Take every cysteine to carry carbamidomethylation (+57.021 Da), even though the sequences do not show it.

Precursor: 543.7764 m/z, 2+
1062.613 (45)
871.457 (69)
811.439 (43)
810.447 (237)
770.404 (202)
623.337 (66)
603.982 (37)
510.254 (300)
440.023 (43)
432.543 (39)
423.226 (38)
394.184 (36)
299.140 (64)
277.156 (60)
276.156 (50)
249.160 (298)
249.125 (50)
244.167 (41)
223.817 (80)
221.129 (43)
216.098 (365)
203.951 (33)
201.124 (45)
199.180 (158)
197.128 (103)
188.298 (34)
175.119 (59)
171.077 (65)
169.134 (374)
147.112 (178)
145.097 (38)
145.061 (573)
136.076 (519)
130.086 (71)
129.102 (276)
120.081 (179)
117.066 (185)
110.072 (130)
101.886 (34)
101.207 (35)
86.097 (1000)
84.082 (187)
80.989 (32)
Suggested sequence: SGATFISFEK
Match confidence: 0.99
Alternatives: none found
Modified residues: none
Elemental formula: C50H75N11O16
Monoisotopic mass: 1085.5393 Da
Explained intensity: 61%
Backbone bonds with an ion: 8 of 9
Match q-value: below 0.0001
Protein's organism: Nitrososphaera viennensis
Order taken from the database: S1-G2
Peak identities:
| m/z | ion |
|---|---|
| 84.082 | imm K-NH3 |
| 86.097 | imm L/I |
| 117.066 | a2 |
| 120.081 | imm F |
| 129.102 | y1-H2O |
| 130.086 | y1-NH3 |
| 145.061 | b2 |
| 147.112 | y1 |
| 201.124 | int IS |
| 216.098 | b3 |
| 221.129 | int TF-CO |
| 249.125 | int TF |
| 276.156 | y2 |
| 299.140 | b4-H2O |
| 423.226 | y3 |
| 510.254 | y4 |
| 623.337 | y5 |
| 770.404 | y6 |
| 871.457 | y7 |

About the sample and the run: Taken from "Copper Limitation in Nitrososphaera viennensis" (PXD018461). Source organism: Nitrososphaera viennensis EN76. Sample details: strain: EN76; material: cells; treatment: copper limitation (TETA chelator); time: 13 days; extract: TRIzol protein extract. Digestion of the proteins employed trypsin. Measurements were performed with Q Exactive Plus as the instrument. Charge deconvolution was applied to those fragments whose charge was readable.